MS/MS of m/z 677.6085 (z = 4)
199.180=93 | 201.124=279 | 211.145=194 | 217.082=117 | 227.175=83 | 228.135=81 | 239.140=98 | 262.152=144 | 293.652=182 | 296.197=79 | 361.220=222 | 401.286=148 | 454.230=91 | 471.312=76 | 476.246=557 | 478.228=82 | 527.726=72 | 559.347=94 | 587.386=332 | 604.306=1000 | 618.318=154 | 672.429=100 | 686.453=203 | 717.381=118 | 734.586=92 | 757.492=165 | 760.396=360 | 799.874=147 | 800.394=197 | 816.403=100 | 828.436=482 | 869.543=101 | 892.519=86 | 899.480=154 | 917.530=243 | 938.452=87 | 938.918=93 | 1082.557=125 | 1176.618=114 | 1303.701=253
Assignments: 262.152 [y2 +SR]; 361.220 [y3 +V]; 476.246 [y4 +D]; 604.306 [y5 +Q]; 760.396 [y7 +GV]; 454.230 [y8++ +F]; 1303.701 [y12]; 478.228 [b5]; 293.652 [y5-H2O++]
Possible sequences:
1. ASFTAVSEFLLTHPVLSFGVQDVSR: 0.90
Modified residues: none
Molecular formula: C124H191N31O37
Bonds covered: 8 of 24
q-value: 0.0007
Source protein: Enhancer of mRNA-decapping protein 4 (edc4, Q1LUT1)
Protein positions: 441-465
Species: Danio rerio
Stretches of unproven order: A1-A5, V6-H13, P14-S17, G19-V20, S24-R25

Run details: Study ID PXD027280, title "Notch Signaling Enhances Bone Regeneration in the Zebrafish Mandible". The sample under study is from Danio rerio. Sample conditions: material: regenerating mandible tissue. Digestion enzyme: trypsin. Analysis was carried out on Q Exactive HF. Processing: isotope clusters collapsed and converted to charge 1; other peaks left as measured.